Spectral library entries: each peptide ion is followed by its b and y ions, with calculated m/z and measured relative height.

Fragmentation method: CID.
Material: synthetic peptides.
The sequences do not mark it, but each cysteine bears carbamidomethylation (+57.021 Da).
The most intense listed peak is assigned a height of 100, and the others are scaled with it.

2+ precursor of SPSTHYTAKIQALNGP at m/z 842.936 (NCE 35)
287.135 3 y3
373.172 1 b4
456.269 2 y9 2+
471.256 2 y5
510.231 6 b5
543.783 1 b10 2+
599.315 11 y6
607.812 4 b11 2+
643.330 12 b12 2+
656.854 12 y12 2+
673.294 13 b6
699.872 31 b13 2+
707.378 5 y13 2+
712.399 5 y7
750.894 10 y14 2+
756.894 100 b14 2+
774.342 15 b7
785.405 73 b15 2+
799.420 28 y15 2+
845.379 4 b8
911.531 6 y9
973.474 12 b9
1012.579 14 y10
1086.558 14 b10
1175.642 14 y11
1214.616 23 b11
1285.654 8 b12
1312.701 7 y12
1398.738 13 b13
1413.749 1 y13
1500.781 3 y14

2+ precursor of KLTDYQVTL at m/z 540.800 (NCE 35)
229.634 2 b4 2+
233.150 47 y2
242.186 2 b2
332.218 8 y3
343.234 4 b3
375.195 2 b6 2+
424.729 10 b7 2+
458.261 6 b4
460.277 13 y4
475.253 94 b8 2+
621.324 20 b5
623.340 4 y5
738.367 3 y6
749.383 20 b6
839.415 3 y7
848.451 100 b7
949.499 40 b8

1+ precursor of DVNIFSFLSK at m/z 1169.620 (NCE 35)
329.146 2 b3
347.229 5 y3
442.230 24 b4
494.297 50 y4
581.329 87 y5
589.298 16 b5
676.330 21 b6
728.398 100 y6
823.398 54 b7
841.482 29 y7
936.483 89 b8
955.525 54 y8
1023.515 52 b9
1054.593 85 y9

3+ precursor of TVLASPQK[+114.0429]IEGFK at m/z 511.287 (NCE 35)
201.123 6 b2
530.793 3 y8 2+
574.309 3 y9 2+
609.828 7 y10 2+
666.370 100 y11 2+

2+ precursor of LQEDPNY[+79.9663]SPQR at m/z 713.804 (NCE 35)
242.150 19 b2
371.193 12 b3
400.230 15 y3
471.197 9 y7 2+
486.219 29 b4
487.262 49 y4
583.272 1 b5
593.232 3 y9 2+
657.262 4 y10 2+
697.315 5 b6
730.292 5 y5
844.335 4 y6
940.345 33 b7
941.388 100 y7
1027.377 10 b8
1056.415 36 y8
1185.457 19 y9
1252.488 3 b10

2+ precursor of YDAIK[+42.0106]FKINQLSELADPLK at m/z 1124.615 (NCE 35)
350.135 2 b3
357.250 27 y3
463.219 3 b4
472.277 6 y4
543.314 7 y5
633.324 6 b5
656.398 10 y6
734.922 3 y13 2+
780.393 8 b6
785.440 5 y7
796.920 2 b13 2+
808.456 2 y14 2+
853.462 2 b14 2+
872.472 19 y8
888.980 2 b15 2+
893.509 25 y15 2+
908.488 5 b7
946.494 3 b16 2+
950.051 9 y16 2+
985.556 100 y9
995.020 1 b17 2+
1021.572 30 b8
1043.083 4 y18 2+
1051.562 4 b18 2+
1113.615 8 y10
1135.615 4 b9
1227.658 56 y11
1263.673 8 b10
1340.742 55 y12
1376.757 8 b11
1463.789 4 b12
1468.837 44 y13
1592.832 8 b13
1615.905 43 y14
1705.916 10 b14
1776.953 11 b15
1786.011 9 y15
1891.980 60 b16

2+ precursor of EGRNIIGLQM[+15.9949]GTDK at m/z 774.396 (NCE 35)
262.140 6 y2
343.172 7 b3
363.187 4 y3
420.209 14 y4
457.215 8 b4
491.277 1 b9 2+
564.795 2 b10 2+
567.244 18 y5
570.299 28 b5
593.306 1 b11 2+
681.364 7 y12 2+
683.383 100 b6
695.303 13 y6
701.343 19 b13 2+
709.875 89 y13 2+
740.405 14 b7
808.387 7 y7
853.489 56 b8
865.408 61 y8
978.492 25 y9
981.548 46 b9
1091.577 4 y10
1128.583 14 b10
1185.604 5 b11
1205.620 9 y11
1286.652 8 b12
1401.679 28 b13

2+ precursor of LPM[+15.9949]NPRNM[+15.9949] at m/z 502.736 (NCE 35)
166.053 1 y1
211.144 2 b2
280.096 1 y2
397.668 14 y6 2+
420.213 4 b7 2+
436.197 2 y3
446.194 100 y7 2+
472.222 11 b4
533.250 20 y4
647.293 12 y5
725.376 1 b6
794.328 10 y6